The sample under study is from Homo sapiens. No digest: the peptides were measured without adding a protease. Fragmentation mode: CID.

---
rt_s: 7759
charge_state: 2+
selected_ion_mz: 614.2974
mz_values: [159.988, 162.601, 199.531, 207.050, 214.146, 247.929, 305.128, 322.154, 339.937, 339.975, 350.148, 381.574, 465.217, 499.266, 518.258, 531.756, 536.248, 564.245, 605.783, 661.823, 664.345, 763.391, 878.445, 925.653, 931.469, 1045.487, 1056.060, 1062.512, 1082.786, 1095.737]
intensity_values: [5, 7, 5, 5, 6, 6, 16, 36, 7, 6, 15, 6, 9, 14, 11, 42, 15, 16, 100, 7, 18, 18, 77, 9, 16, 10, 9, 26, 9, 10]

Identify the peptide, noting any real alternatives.
WYDVKAPAMF
Certainty: confident

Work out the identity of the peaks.
y4 at 465.217, y5 at 536.248, y6 at 664.345, y8 at 878.445, b2 at 350.148, b4 at 564.245, b6 at 763.391, b8 at 931.469, b9 at 1062.512, b9^2 at 531.756, b9-17 at 1045.487, a2 at 322.154, p-17^2 at 605.783

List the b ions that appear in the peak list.
b2, b4, b6, b8 and b9.

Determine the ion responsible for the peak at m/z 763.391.
Peak at m/z 763.391, assigned b6: the first 6 residues (WYDVKA), charge 1+.